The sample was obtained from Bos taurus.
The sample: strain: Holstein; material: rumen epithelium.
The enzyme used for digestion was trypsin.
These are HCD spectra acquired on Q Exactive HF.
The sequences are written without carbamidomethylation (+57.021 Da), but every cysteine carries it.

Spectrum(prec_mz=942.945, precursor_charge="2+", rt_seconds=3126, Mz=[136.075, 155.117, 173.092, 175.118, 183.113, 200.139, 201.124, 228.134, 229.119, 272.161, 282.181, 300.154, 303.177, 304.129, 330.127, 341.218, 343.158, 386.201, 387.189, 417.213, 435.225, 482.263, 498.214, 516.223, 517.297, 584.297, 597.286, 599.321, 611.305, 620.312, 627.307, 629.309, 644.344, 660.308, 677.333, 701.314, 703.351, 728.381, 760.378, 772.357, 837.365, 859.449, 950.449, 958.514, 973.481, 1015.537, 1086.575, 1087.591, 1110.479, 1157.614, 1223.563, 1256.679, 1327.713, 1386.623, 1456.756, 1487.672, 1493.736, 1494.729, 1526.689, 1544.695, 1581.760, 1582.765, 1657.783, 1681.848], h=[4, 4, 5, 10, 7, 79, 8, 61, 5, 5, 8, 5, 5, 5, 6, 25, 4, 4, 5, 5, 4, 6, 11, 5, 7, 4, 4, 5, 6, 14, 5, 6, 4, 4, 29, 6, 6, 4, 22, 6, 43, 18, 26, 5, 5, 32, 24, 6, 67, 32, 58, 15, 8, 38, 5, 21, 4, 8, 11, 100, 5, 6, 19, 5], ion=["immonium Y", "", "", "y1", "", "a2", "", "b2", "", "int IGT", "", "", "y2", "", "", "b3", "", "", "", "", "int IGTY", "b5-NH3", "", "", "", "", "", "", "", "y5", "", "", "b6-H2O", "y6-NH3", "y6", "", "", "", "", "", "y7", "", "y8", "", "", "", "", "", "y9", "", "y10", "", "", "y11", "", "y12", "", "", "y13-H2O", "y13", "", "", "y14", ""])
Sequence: NLIGTYLCICGPGYQR (very likely, 90%)
PTMs: only the fixed ones | Calculated mass: 1883.9022 Da | Explained intensity: 65% | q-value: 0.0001 | Source protein: Fibrillin-1 (FBN1, P98133) | Location: 2267-2282 | Taxon: Bos taurus | Observed mass: 1883.875 Da | Residues whose order the peaks leave open: N1-L2, P12-Y14
Likely co-fragmented peptide: LSVEEAVAAGVVGGELQEK [z=2] - 201.124: b2; 517.297: y4; 629.309: b6; 728.381: b7; 760.378: y7; 859.449: y8; 958.514: y9; 1015.537: y10; 1086.575: y11; 1157.614: y12; 1256.679: y13; 1327.713: y14; 1456.756: y15